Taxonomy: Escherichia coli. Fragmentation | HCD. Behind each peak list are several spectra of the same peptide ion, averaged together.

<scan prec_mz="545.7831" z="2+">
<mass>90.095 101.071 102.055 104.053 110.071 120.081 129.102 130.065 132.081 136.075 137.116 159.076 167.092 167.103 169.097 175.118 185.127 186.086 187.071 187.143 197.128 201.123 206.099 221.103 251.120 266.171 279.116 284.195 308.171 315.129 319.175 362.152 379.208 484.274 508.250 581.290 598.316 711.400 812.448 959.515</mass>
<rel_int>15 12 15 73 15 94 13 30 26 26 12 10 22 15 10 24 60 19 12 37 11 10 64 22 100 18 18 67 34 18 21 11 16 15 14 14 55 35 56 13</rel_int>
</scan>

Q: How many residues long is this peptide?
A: 9 amino acid residues.

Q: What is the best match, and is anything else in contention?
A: MFTINAEVR[+10.0083] (0.99)

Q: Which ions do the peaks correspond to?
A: y1 = 185.127; y2 = 284.195; y4 = 484.274; y5 = 598.316; y6 = 711.400; y7 = 812.448; y8 = 959.515; b2 = 279.116; y5-17 = 581.290; b3-18 = 362.152; a2 = 251.120; internal NA = 186.086; internal NAE = 315.129; Imm-E = 102.055; Imm-M = 104.053; Imm-F = 120.081

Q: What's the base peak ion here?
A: That peak, m/z 251.120, is a2: the first 2 residues (MF), charge 1+, minus CO.

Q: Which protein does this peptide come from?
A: Large ribosomal subunit protein bL25 (rplY, P68919), residues 1 to 9.

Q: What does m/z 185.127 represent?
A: m/z 185.127 represents y1, namely the last residue (R), charge 1+.